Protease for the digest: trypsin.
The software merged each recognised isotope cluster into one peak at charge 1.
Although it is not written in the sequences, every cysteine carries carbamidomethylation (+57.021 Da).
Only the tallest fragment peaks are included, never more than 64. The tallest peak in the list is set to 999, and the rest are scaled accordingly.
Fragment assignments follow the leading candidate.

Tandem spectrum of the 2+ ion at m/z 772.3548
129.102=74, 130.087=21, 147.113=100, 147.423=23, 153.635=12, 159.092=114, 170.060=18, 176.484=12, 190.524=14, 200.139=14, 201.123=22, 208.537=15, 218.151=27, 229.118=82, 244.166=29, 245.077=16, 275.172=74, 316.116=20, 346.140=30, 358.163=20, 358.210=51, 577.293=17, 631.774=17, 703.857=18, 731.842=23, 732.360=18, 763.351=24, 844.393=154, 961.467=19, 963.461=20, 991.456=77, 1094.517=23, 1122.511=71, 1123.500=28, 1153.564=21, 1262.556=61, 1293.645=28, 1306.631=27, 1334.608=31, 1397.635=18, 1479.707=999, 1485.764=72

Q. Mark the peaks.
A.
147.11,y1
218.15,y2
275.17,y3
844.39,b7
991.46,b8
1122.51,b9
129.10,y1-H2O
130.09,y1-NH3
200.14,y2-H2O
201.12,y2-NH3
358.21,y4-CH4SO
1094.52,a9
763.35,prec-H2O^2
159.09,imm(W)

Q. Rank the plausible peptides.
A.
1. WSALRDDFMM[Oxidation]GAK (fairly high, 90%)
2. WSALRDDFM[Oxidation]MGAK (very low, 5%)
The peaks do not settle the modification site.

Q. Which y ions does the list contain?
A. y1, y2 and y3.

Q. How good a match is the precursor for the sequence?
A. The computed m/z is 772.3552; the error is therefore -0.6 ppm.